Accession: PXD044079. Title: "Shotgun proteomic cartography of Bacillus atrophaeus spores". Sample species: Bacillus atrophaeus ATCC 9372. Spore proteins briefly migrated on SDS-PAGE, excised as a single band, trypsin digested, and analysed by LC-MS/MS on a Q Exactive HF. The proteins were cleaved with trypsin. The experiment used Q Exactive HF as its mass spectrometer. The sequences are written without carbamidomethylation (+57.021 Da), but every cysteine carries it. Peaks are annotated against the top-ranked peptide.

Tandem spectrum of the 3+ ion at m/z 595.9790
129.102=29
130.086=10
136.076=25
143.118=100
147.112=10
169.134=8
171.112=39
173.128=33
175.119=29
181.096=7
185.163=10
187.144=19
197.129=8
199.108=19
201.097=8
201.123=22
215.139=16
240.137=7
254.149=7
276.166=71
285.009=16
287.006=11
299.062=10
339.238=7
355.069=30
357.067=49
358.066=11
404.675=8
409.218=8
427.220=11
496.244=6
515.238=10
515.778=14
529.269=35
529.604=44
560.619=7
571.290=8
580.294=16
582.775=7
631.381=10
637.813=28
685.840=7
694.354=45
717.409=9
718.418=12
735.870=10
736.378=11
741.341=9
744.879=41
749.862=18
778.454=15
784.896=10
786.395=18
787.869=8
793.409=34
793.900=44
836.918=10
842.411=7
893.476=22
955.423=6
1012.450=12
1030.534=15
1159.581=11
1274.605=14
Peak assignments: 175.119 is y1, 631.381 is y5, 778.454 is y6, 893.476 is y7, 1030.534 is y8, 515.778 is y8^2, 1159.581 is y9, 580.294 is y9^2, 1274.605 is y10, 637.813 is y10^2, 694.354 is y11^2, 744.879 is y12^2, 793.409 is y13^2, 529.269 is y13^3, 836.918 is y14^2, 201.123 is b2, 749.862 is b13^2, 571.290 is y9-H2O^2, 685.840 is y11-NH3^2, 735.870 is y12-H2O^2, 784.896 is y13-NH3^2, 741.341 is b13-NH3^2, 173.128 is a2, 427.220 is internal PTID, 529.604 is y13^3 M+1, 736.378 is y12-H2O^2 M+1
Top candidate: LSPTIDEHDFNTKLR [near certain, 99%]
Explained intensity: 43% | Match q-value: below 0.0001 | Protein's organism: Bacillus atrophaeus | Residues the ladder does not order: N11-K13